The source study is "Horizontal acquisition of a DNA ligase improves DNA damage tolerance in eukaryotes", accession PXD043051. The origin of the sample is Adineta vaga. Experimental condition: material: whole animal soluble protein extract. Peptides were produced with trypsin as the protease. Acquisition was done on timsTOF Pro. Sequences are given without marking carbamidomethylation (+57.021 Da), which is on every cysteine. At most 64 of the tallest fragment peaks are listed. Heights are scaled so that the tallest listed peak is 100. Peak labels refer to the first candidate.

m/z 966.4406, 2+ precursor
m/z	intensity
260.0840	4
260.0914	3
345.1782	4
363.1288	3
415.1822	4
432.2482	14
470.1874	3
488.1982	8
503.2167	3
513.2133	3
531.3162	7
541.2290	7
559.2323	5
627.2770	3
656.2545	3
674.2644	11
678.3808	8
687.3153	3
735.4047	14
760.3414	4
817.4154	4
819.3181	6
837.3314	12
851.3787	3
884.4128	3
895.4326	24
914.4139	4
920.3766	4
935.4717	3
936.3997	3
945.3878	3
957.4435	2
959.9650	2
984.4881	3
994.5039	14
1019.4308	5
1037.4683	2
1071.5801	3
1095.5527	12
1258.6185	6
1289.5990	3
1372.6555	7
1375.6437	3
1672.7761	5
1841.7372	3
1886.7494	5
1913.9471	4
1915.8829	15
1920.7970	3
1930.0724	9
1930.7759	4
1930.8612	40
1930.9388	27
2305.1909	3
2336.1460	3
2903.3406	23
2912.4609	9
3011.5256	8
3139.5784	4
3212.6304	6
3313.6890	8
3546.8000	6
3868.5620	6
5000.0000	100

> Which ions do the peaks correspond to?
{"b3": 260.0914, "internal DIDA": 415.1822, "y4": 432.2482, "b5-H2O": 470.1874, "b5": 488.1982, "y5": 531.3162, "b6-H2O": 541.2290, "b6": 559.2323, "b7-H2O": 656.2545, "b7": 674.2644, "y6": 678.3808, "y12(2+)": 687.3153, "y7": 735.4047, "b8-H2O": 819.3181, "b8": 837.3314, "y8": 895.4326, "y17-NH3(2+)": 914.4139, "b9-H2O": 920.3766, "p-H2O(2+)": 957.4435, "y9": 994.5039, "b10-H2O": 1019.4308, "y10": 1095.5527, "y11": 1258.6185, "y15": 1672.7761}

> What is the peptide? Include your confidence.
SGDIDADYTVCGFVLDGK (confidence 99%)

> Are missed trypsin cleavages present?
No missed cleavages.

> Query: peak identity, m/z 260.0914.
The signal at m/z 260.0914 corresponds to b3, namely the first 3 residues (SGD), charge 1+.

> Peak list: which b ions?
b3, b5, b6, b7 and b8.